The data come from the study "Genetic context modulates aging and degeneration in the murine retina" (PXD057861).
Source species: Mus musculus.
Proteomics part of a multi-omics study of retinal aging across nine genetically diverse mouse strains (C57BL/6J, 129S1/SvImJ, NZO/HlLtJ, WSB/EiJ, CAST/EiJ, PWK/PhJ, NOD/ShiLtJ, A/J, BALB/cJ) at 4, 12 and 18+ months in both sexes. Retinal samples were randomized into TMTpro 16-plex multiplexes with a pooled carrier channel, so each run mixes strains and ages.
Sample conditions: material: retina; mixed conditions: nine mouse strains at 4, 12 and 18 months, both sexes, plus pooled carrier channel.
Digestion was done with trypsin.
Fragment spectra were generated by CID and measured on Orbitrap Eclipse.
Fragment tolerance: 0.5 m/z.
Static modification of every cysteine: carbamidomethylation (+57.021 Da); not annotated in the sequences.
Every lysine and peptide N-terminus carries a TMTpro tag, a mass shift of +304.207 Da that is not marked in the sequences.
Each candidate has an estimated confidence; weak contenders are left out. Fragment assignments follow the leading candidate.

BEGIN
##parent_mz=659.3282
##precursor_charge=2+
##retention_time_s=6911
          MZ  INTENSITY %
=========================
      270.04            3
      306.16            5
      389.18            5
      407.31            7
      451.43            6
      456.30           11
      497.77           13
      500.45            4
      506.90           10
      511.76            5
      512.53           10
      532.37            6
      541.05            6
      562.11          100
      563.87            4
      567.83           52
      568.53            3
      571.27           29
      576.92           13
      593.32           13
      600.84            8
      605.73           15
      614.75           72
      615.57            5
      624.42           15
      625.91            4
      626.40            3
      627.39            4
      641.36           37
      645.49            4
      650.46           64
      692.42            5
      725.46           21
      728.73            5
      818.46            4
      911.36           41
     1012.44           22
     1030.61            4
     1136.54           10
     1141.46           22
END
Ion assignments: 650.46 -> precursor-H2O 2+, 911.36 -> b4, 1012.44 -> b5, 1141.46 -> b6, 725.46 -> b3, 593.32 -> y5, 407.31 -> y4, 306.16 -> y3, 389.18 -> y4-H2O
Candidates:
  FCIWTESA [0.99]
Formula: C54[13C]7H89N11[15N]2O17S; Mass error: +1.7 ppm; Share of listed intensity explained: 30%; Bonds covered: 4 of 7; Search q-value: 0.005; Protein's organism: Mus musculus; Neutral mass: 1316.642 Da; Peptide ends: one end was not made by the enzyme; Order not fixed by the main ion series: F1-I3, S7-A8